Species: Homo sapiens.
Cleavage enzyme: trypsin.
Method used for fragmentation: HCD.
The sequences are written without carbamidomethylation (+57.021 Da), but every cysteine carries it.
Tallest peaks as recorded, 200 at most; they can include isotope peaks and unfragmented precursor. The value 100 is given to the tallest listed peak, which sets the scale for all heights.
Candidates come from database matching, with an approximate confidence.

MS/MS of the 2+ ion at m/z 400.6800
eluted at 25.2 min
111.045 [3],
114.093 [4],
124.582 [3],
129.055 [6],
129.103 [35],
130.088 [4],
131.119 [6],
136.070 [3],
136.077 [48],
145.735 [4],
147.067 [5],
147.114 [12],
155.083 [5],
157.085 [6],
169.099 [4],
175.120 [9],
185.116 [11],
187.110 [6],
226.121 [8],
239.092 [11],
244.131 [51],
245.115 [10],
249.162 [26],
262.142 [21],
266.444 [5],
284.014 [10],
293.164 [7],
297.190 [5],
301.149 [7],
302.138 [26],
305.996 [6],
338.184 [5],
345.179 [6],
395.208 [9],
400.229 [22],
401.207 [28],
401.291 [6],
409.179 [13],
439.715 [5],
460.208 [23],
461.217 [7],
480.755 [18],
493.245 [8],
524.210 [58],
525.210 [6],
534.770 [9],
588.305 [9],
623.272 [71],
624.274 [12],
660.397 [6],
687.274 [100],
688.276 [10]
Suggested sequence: IYDM[Oxidation]DK [secure, 99%]
Elemental formula: C34H53N7O13S; Calculated monoisotopic mass: 799.3422 Da; Mass error: +4.0 ppm; Intensity explained: 64%; Bonds covered: 5 of 5
Fragment ions: 147.114 [y1+ +K], 262.142 [y2+ +D], 409.179 [y3+ +M[Oxidation]], 524.210 [y4+ +D], 687.274 [y5+ +Y], 129.103 [y1-H2O+], 130.088 [y1-NH3+], 244.131 [y2-H2O+], 245.115 [y2-NH3+], 345.179 [y3-CH4SO+], 460.208 [y4-CH4SO+], 623.272 [y5-CH4SO+], 249.162 [a2+], 136.077 [Imm-Y], 525.210 [y4+ isotope], 624.274 [y5-CH4SO+ isotope], 688.276 [y5+ isotope]